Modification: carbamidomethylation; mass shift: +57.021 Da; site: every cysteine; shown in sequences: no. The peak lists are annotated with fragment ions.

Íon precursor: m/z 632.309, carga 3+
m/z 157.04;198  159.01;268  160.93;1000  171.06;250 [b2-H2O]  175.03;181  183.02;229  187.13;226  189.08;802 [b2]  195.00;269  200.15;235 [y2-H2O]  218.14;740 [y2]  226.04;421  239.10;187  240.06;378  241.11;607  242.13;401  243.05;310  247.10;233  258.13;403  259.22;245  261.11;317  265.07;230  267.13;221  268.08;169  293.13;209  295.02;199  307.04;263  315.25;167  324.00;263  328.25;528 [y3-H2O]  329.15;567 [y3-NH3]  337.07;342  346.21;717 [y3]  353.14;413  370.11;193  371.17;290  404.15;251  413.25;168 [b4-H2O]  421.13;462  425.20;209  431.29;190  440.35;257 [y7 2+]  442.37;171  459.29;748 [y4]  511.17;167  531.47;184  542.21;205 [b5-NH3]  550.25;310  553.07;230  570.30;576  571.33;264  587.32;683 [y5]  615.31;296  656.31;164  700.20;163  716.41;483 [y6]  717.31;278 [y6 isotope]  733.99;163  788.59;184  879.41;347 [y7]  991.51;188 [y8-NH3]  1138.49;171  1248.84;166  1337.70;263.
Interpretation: TSNQKAQEEYEQIQAK [firm, 99%]
Modifications: none | Elemental formula: C79H127N23O31 | Theoretical neutral mass: 1893.9068 Da | Intensity explained: 35% | Backbone bonds with an ion: 7 of 15 | Species: Homo sapiens | Precursor neutral mass: 1893.905 Da | Order not shown by the fragments: T1-S2, N3-E9, A15-K16

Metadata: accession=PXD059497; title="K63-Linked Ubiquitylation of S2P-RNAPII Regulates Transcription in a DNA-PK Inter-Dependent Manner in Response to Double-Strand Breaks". Species of origin: Homo sapiens. Conditions of this sample: strain: U2OS; material: cell lysate immunoprecipitate; treatment: neocarzinostatin; time: 2 h; antibody: S2P-RNAPII; extract: immunoprecipitation, on-bead digestion. Digestion protease: trypsin. The instrument in this experiment was Orbitrap Fusion Lumos; ions were fragmented by HCD. Fragment masses are of low resolution, good to about 0.5 m/z.